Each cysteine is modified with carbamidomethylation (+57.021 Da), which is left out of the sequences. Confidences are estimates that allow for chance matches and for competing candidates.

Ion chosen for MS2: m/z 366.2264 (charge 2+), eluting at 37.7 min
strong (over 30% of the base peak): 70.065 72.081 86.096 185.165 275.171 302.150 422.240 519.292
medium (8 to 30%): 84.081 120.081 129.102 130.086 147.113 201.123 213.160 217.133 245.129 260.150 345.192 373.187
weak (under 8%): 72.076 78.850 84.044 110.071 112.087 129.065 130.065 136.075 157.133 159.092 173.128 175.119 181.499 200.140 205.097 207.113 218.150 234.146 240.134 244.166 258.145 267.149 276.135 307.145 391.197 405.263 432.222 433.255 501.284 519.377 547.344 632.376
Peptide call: VLPFGAK (firm, 99%)
Modified residues: none; Formula: C36H58N8O8; Monoisotopic mass: 730.4378 Da; Precursor mass error: +0.7 ppm; Share of listed intensity explained: 86%; Bond coverage: 6 of 6; Organism: Toxoplasma gondii; Measured neutral mass: 730.438 Da
Matched peaks: 70.07 imm(P) | 72.08 imm(V) | 84.08 imm(K-NH3) | 86.10 imm(L/I) | 120.08 imm(F) | 129.07 int. GA | 129.10 y1-H2O | 130.09 y1-NH3 | 147.11 y1 | 185.17 a2 | 200.14 y2-H2O | 201.12 y2-NH3 | 205.10 int. FG | 213.16 b2 | 217.13 int. PF-CO | 218.15 y2 | 245.13 int. PF | 258.15 y3-NH3 | 260.15 y5^2 | 275.17 y3 | 276.14 int. FGA | 302.15 int. PFG | 373.19 int. PFGA | 422.24 y4 | 519.29 y5 | 632.38 y6

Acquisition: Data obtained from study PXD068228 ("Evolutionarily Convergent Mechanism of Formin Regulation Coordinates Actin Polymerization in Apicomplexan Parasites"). Sampled organism(s): Toxoplasma gondii ME49. Sample details: strain: ME49; extract: in-gel tryptic digest. The enzyme used for digestion was trypsin. Tandem mass spectra were obtained on Orbitrap Eclipse.